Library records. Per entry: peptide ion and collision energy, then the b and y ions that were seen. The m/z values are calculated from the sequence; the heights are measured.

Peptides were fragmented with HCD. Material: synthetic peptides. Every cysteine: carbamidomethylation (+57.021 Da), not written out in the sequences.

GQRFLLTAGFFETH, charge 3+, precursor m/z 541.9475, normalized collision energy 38
156.08=100 = y1
257.12=70 = y2
602.34=42 = b5
533.24=37 = y4
715.42=27 = b6
737.33=26 = y6
386.17=21 = y3
342.19=17 = b3
489.26=17 = b4
808.36=9 = y7
944.53=9 = b9
680.30=9 = y5
816.47=8 = b7
909.41=5 = y8
129.07=3 = y2 2+
186.09=3 = b2
340.66=3 = y5 2+
408.74=3 = b7 2+
887.51=3 = b8
369.17=2 = y6 2+
267.12=2 = y4 2+
301.67=2 = b5 2+
358.22=1 = b6 2+
568.29=1 = y10 2+
455.21=1 = y8 2+
1091.60=1 = b10
245.13=1 = b4 2+
472.77=1 = b9 2+

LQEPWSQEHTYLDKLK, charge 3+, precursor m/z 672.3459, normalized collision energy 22
822.92=100 = y13 2+
887.44=82 = y14 2+
242.15=69 = b2
371.19=38 = b3
681.36=5 = y11 2+
774.40=4 = y12 2+
951.47=4 = y15 2+
388.29=2 = y3
260.20=1 = y2
637.84=1 = y10 2+
654.32=1 = b5
147.11=1 = y1
509.29=1 = y8 2+
934.96=1 = b15 2+
880.51=1 = y7
779.47=1 = y6
573.81=1 = y9 2+
1017.57=1 = y8
1361.71=1 = y11
568.26=1 = b9 2+
741.36=1 = b6
1146.62=1 = y9
468.25=1 = b4
616.40=1 = y5
618.79=1 = b10 2+
503.32=1 = y4

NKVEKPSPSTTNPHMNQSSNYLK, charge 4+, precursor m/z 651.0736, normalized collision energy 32
147.11=100 = y1
909.93=95 = y16 2+
1001.97=87 = y18 2+
659.81=71 = y11 2+
787.05=62 = y21 3+
861.40=61 = y15 2+
953.44=59 = y17 2+
953.47=59 = y8
1084.51=55 = y9
471.26=54 = b4
342.21=52 = b3
243.15=51 = b2
606.95=47 = y16 3+
817.88=46 = y14 2+
711.37=37 = y6
754.03=33 = y20 3+
767.36=27 = y13 2+
839.43=26 = y7
783.44=24 = b7
260.20=23 = y2

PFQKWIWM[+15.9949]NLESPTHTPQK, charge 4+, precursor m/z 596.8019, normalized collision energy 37
569.30=100 = y10 2+
147.11=69 = y1
372.22=66 = y3
808.43=48 = y7
245.13=37 = b2
473.27=34 = y4
404.72=30 = y7 2+
895.46=29 = y8
373.19=24 = b3
687.36=23 = b5
567.28=17 = b8 2+
711.38=15 = y6
1006.51=15 = y16 2+
501.28=15 = b4
1024.51=14 = y9
448.24=13 = y8 2+
610.33=12 = y5
275.17=12 = y2
800.45=11 = b6
305.67=11 = y5 2+
251.14=8 = b4 2+

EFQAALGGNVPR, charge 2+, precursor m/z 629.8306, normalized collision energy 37
599.33=100 = y6
712.41=66 = y7
783.45=60 = y8
854.48=57 = y9
272.17=30 = y2
542.30=16 = y5
982.54=14 = y10
405.18=12 = b3
175.12=7 = y1
300.17=5 = y6 2+
476.21=5 = b4
277.12=4 = b2
371.24=4 = y3
485.28=3 = y4
547.25=2 = b5
660.34=1 = b6

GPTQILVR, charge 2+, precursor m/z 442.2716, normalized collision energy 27
500.36=100 = y4
729.46=95 = y6
628.41=78 = y5
387.27=67 = y3
155.08=40 = b2
413.76=39 = y7 2+
175.12=25 = y1
256.13=25 = b3
274.19=24 = y2
384.19=12 = b4
497.27=8 = b5
314.71=8 = y5 2+
365.23=4 = y6 2+
610.36=4 = b6

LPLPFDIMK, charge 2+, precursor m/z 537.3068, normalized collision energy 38
750.39=100 = y6
211.14=81 = b2
147.11=73 = y1
375.70=27 = y6 2+
653.33=23 = y5
506.26=18 = y4
391.24=18 = y3

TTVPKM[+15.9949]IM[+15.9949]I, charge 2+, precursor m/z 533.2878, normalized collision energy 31
764.40=100 = y6
203.10=42 = b2
382.71=23 = y6 2+
863.47=17 = y7
279.14=11 = y2
667.35=7 = y5
787.44=6 = b7
539.26=6 = y4
432.24=5 = y7 2+
132.10=5 = y1
674.35=4 = b6
392.22=2 = y3
934.47=2 = b8
302.17=2 = b3
527.32=1 = b5
394.22=1 = b7 2+
337.68=1 = b6 2+
964.52=1 = y8
467.74=1 = b8 2+

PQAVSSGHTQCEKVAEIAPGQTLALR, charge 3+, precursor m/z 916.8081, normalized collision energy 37
855.50=100 = y8
226.12=76 = b2
297.16=61 = b3
926.54=57 = y9
1239.71=50 = y12
1039.63=34 = y10
1168.67=26 = y11
1338.77=22 = y13
175.12=20 = y1
758.45=10 = y7
396.22=10 = b4
573.37=7 = y5
1466.87=7 = y14
865.42=7 = b9
764.37=6 = b8
472.32=5 = y4
359.24=4 = y3
428.26=4 = y8 2+
1282.55=4 = b12
993.47=4 = b10
1595.91=4 = y15
701.43=3 = y6
705.83=3 = b13 2+
288.20=3 = y2
1177.10=3 = y22 2+
641.78=3 = b12 2+
1262.15=2 = y24 2+
1884.00=2 = y17
1755.94=2 = y16
947.46=2 = b18 2+
577.26=2 = b11 2+
463.77=2 = y9 2+
755.36=2 = b14 2+

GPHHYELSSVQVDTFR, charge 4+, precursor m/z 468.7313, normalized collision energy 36
538.26=100 = y4
423.24=80 = y3
637.33=59 = y5
175.12=41 = y1
417.70=34 = b7 2+
721.31=31 = b6
361.16=27 = b6 2+
322.19=20 = y2
834.39=18 = b7
461.21=18 = b8 2+
504.73=17 = b9 2+
1008.45=15 = b9
592.26=12 = b5
765.39=12 = y6
429.20=11 = b4
921.42=5 = b8
292.14=5 = b3
215.10=4 = b4 2+
296.63=3 = b5 2+
155.08=3 = b2
554.26=3 = b10 2+
1107.52=1 = b10

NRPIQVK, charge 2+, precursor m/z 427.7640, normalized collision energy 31
609.35=100 = b5
147.11=73 = y1
481.29=37 = b4
708.42=33 = b6
246.18=27 = y2
305.18=26 = b5 2+
271.15=18 = b2
584.38=18 = y5
244.17=6 = y4 2+
374.24=4 = y3
368.20=3 = b3

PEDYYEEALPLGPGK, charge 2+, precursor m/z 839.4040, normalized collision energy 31
568.35=100 = y6
342.13=55 = b3
301.19=41 = y3
358.21=37 = y4
227.10=35 = b2
1173.61=23 = y11
1010.55=23 = y10
505.19=21 = b4
997.38=16 = b8
881.51=16 = y9
681.43=12 = y7
752.47=12 = y8
147.11=12 = y1
1451.71=10 = y13
1336.68=9 = y12
1110.46=8 = b9
668.26=8 = b5
204.13=6 = y2
471.29=5 = y5
797.30=5 = b6

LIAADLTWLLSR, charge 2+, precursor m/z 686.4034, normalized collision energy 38
227.18=100 = b2
175.12=44 = y1
888.53=36 = y7
298.21=29 = b3
775.45=27 = y6
262.15=25 = y2
1003.56=22 = y8
1145.63=22 = y10
674.40=21 = y5
1074.59=18 = y9
375.24=17 = y3
488.32=15 = y4
484.28=4 = b5
369.25=2 = b4
884.49=1 = b8
698.41=1 = b7
388.23=1 = y6 2+
597.36=1 = b6
573.32=1 = y10 2+

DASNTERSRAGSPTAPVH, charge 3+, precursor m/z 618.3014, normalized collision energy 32
156.08=100 = y1
849.41=76 = b17 2+
751.35=42 = b15 2+
836.43=16 = y9
352.20=10 = y3
799.88=10 = b16 2+
715.83=8 = b14 2+
616.78=3 = b12 2+
255.15=3 = y2
187.07=2 = b2
509.24=2 = b9 2+
621.34=2 = y6
311.17=1 = y6 2+
423.24=1 = y4
540.28=1 = y11 2+
274.10=1 = b3
665.31=1 = b13 2+
833.92=1 = y16 2+